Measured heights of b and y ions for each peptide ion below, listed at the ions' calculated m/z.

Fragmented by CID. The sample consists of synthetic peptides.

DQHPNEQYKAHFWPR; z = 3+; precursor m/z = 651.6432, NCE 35
{272.172, 2} y2+,
{371.693, 2} y5++,
{381.152, 7} b3+,
{407.211, 2} y6++,
{458.251, 4} y3+,
{471.259, 1} y7++,
{570.757, 42} b9++,
{592.247, 1} b5+,
{605.319, 7} y4+,
{606.276, 5} b10++,
{616.820, 5} y9++,
{674.805, 1} b11++,
{681.341, 2} y10++,
{721.290, 2} b6+,
{738.363, 5} y11++,
{742.378, 7} y5+,
{748.339, 2} b12++,
{786.889, 100} y12++,
{813.415, 8} y6+,
{841.379, 2} b13++,
{849.349, 2} b7+,
{855.418, 14} y13++,
{941.510, 2} y7+,
{1012.412, 2} b8+

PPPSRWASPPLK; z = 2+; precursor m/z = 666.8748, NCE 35
{357.250, 3} y3+,
{379.198, 1} b4+,
{440.227, 2} b8++,
{454.302, 19} y4+,
{488.754, 2} b9++,
{521.296, 1} y9++,
{535.299, 2} b5+,
{537.280, 3} b10++,
{541.334, 4} y5+,
{569.822, 27} y10++,
{593.822, 16} b11++,
{612.372, 2} y6+,
{618.348, 100} y11++,
{792.415, 5} b7+,
{798.451, 2} y7+,
{879.447, 14} b8+,
{976.500, 1} b9+,
{1041.584, 1} y9+,
{1138.637, 18} y10+,
{1186.637, 4} b11+,
{1235.690, 4} y11+

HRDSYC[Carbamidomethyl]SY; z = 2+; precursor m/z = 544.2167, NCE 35
{182.081, 10} y1+,
{248.617, 1} b4++,
{269.113, 25} y2+,
{294.167, 11} b2+,
{330.148, 5} b5++,
{409.194, 8} b3+,
{410.164, 71} b6++,
{429.144, 15} y3+,
{453.680, 100} b7++,
{496.226, 8} b4+,
{592.207, 3} y4+,
{659.290, 36} b5+,
{679.239, 1} y5+,
{794.266, 3} y6+,
{819.320, 22} b6+,
{906.352, 7} b7+,
{950.367, 5} y7+

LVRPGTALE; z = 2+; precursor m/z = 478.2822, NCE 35
{148.060, 17} y1+,
{213.160, 6} b2+,
{261.145, 18} y2+,
{262.171, 2} b5++,
{332.182, 3} y3+,
{348.214, 6} b7++,
{369.261, 64} b3+,
{404.756, 100} b8++,
{523.335, 1} b5+,
{587.304, 60} y6+,
{624.383, 10} b6+,
{695.420, 40} b7+,
{743.405, 25} y7+,
{808.504, 68} b8+,
{842.473, 1} y8+

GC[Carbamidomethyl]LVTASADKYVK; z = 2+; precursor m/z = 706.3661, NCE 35
{218.059, 9} b2+,
{246.181, 3} y2+,
{331.143, 24} b3+,
{362.205, 1} y6++,
{409.245, 7} y3+,
{430.212, 9} b4+,
{491.764, 5} y9++,
{502.247, 1} b10++,
{531.260, 5} b5+,
{537.340, 19} y4+,
{541.298, 19} y10++,
{583.779, 2} b11++,
{597.840, 26} y11++,
{602.297, 8} b6+,
{633.313, 3} b12++,
{652.366, 8} y5+,
{677.855, 13} y12++,
{689.329, 15} b7+,
{723.404, 10} y6+,
{760.366, 2} b8+,
{810.436, 40} y7+,
{875.393, 9} b9+,
{881.473, 37} y8+,
{982.520, 100} y9+,
{1003.488, 4} b10+,
{1081.589, 31} y10+,
{1166.551, 14} b11+,
{1194.673, 10} y11+,
{1265.620, 28} b12+

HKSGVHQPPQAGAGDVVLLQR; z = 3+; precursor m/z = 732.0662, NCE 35
{266.161, 2} b2+,
{323.675, 1} b6++,
{387.704, 2} b7++,
{416.262, 2} y3+,
{436.230, 2} b8++,
{509.283, 5} b5+,
{529.346, 4} y4+,
{548.786, 4} b10++,
{584.305, 9} b11++,
{612.815, 3} b12++,
{613.846, 3} y12++,
{628.414, 7} y5+,
{646.342, 7} b6+,
{648.334, 6} b13++,
{662.373, 3} y13++,
{676.845, 3} b14++,
{710.899, 100} y14++,
{727.482, 3} y6+,
{774.401, 25} b7+,
{783.892, 6} b16++,
{833.426, 3} b17++,
{842.509, 4} y7+,
{843.458, 4} y16++,
{889.968, 3} b18++,
{899.531, 9} y8+,
{921.503, 3} y18++,
{946.510, 2} b19++,
{965.019, 25} y19++,
{970.568, 3} y9+,
{1010.540, 3} b20++,
{1027.589, 9} y10+,
{1029.066, 6} y20++,
{1098.627, 5} y11+,
{1323.738, 2} y13+,
{1420.791, 4} y14+

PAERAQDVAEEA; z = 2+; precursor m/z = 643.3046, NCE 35
{219.098, 3} y2+,
{298.140, 1} b3+,
{348.140, 3} y3+,
{384.685, 3} b7++,
{419.177, 6} y4+,
{434.220, 8} b8++,
{454.241, 2} b4+,
{469.738, 8} b9++,
{518.246, 4} y5+,
{525.278, 4} b5+,
{534.259, 33} b10++,
{594.778, 2} y11++,
{598.781, 100} b11++,
{653.337, 8} b6+,
{768.363, 11} b7+,
{867.432, 38} b8+,
{938.469, 24} b9+,
{1067.512, 22} b10+,
{1117.512, 1} y10+

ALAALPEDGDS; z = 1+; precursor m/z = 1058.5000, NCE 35
{440.287, 5} b5+,
{619.221, 100} y6+,
{666.382, 2} b7+,
{732.305, 16} y7+,
{781.409, 5} b8+,
{803.342, 5} y8+,
{838.430, 3} b9+,
{874.379, 6} y9+,
{953.457, 26} b10+

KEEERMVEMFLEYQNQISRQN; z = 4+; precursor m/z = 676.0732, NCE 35
{261.119, 4} y2+,
{309.172, 4} y5++,
{373.201, 3} y6++,
{417.220, 14} y3+,
{430.223, 8} y7++,
{494.252, 4} y8++,
{504.252, 82} y4+,
{516.230, 3} b4+,
{517.911, 5} b12+++,
{572.265, 12} b13+++,
{575.784, 4} y9++,
{581.765, 3} b9++,
{614.952, 10} b14+++,
{617.337, 49} y5+,
{640.305, 4} y10++,
{652.966, 34} b15+++,
{655.299, 8} b10++,
{711.841, 26} b11++,
{729.354, 3} y17+++,
{733.347, 69} b17+++,
{745.395, 11} y6+,
{762.357, 19} b18+++,
{770.381, 3} y12++,
{772.368, 1} y18+++,
{776.363, 90} b12++,
{803.372, 5} b6+,
{815.383, 53} y19+++,
{857.077, 81} b20+++,
{857.894, 100} b13++,
{859.438, 34} y7+,
{900.423, 4} y14++,
{921.924, 52} b14++,
{949.957, 5} y15++,
{978.945, 12} b15++,
{987.497, 1} y8+,
{1042.974, 47} b16++,
{1099.516, 5} b17++

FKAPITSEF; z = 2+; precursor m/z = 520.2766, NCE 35
{166.086, 21} y1+,
{276.171, 59} b2+,
{295.129, 8} y2+,
{329.700, 3} b6++,
{347.208, 14} b3+,
{373.216, 2} b7++,
{382.161, 13} y3+,
{437.737, 42} b8++,
{444.261, 2} b4+,
{446.742, 5} y8++,
{483.209, 32} y4+,
{557.345, 41} b5+,
{596.293, 3} y5+,
{658.392, 32} b6+,
{693.345, 25} y6+,
{745.424, 16} b7+,
{764.383, 100} y7+,
{874.467, 63} b8+,
{892.477, 3} y8+

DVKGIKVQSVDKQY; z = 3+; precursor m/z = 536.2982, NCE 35
{182.081, 6} y1+,
{215.103, 3} b2+,
{310.140, 9} y2+,
{370.185, 3} y6++,
{434.214, 6} y7++,
{438.235, 12} y3+,
{478.282, 9} b9++,
{483.748, 12} y8++,
{513.303, 18} b5+,
{527.816, 27} b10++,
{547.796, 9} y9++,
{553.262, 9} y4+,
{585.330, 30} b11++,
{604.338, 9} y10++,
{632.848, 88} y11++,
{641.398, 12} b6+,
{649.377, 100} b12++,
{652.330, 9} y5+,
{696.896, 55} y12++,
{713.407, 27} b13++,
{739.362, 21} y6+,
{740.466, 12} b7+,
{867.421, 6} y7+,
{868.525, 6} b8+,
{955.557, 12} b9+,
{1054.625, 6} b10+,
{1169.652, 3} b11+

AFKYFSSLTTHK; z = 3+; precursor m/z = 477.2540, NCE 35
{147.113, 4} y1+,
{219.113, 11} b2+,
{243.637, 7} y4++,
{284.172, 6} y2+,
{300.179, 10} y5++,
{329.173, 1} b5++,
{343.695, 14} y6++,
{347.208, 6} b3+,
{372.689, 4} b6++,
{385.219, 18} y3+,
{387.211, 14} y7++,
{416.205, 6} b7++,
{460.745, 6} y8++,
{486.267, 56} y4+,
{510.271, 6} b4+,
{523.271, 3} b9++,
{542.277, 26} y9++,
{599.351, 24} y5+,
{606.325, 100} y10++,
{642.325, 39} b11++,
{657.340, 8} b5+,
{679.859, 14} y11++,
{686.383, 19} y6+,
{744.372, 10} b6+,
{773.415, 7} y7+,
{831.404, 19} b7+,
{920.484, 1} y8+,
{944.488, 3} b8+,
{1083.547, 3} y9+

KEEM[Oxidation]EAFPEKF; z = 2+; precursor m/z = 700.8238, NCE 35
{258.145, 2} b2+,
{294.181, 13} y2+,
{387.187, 3} b3+,
{423.224, 2} y3+,
{520.277, 51} y4+,
{534.223, 1} b4+,
{618.284, 5} b10++,
{663.265, 6} b5+,
{667.345, 14} y5+,
{734.303, 11} b6+,
{738.382, 8} y6+,
{867.425, 2} y7+,
{881.371, 100} b7+,
{978.424, 4} b8+,
{1014.460, 5} y8+,
{1107.466, 46} b9+,
{1143.503, 6} y9+,
{1235.561, 2} b10+,
{1272.545, 11} y10+

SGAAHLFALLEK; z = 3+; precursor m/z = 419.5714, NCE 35
{145.061, 8} b2+,
{216.098, 3} b3+,
{251.665, 2} y4++,
{269.143, 3} b6++,
{342.677, 2} b7++,
{378.195, 2} b8++,
{389.239, 6} y3+,
{424.194, 2} b5+,
{434.737, 2} b9++,
{485.790, 5} y8++,
{502.324, 5} y4+,
{521.308, 29} y9++,
{556.827, 100} y10++,
{573.361, 9} y5+,
{585.338, 32} y11++,
{720.429, 5} y6+,
{755.383, 3} b8+,
{833.513, 1} y7+,
{868.468, 1} b9+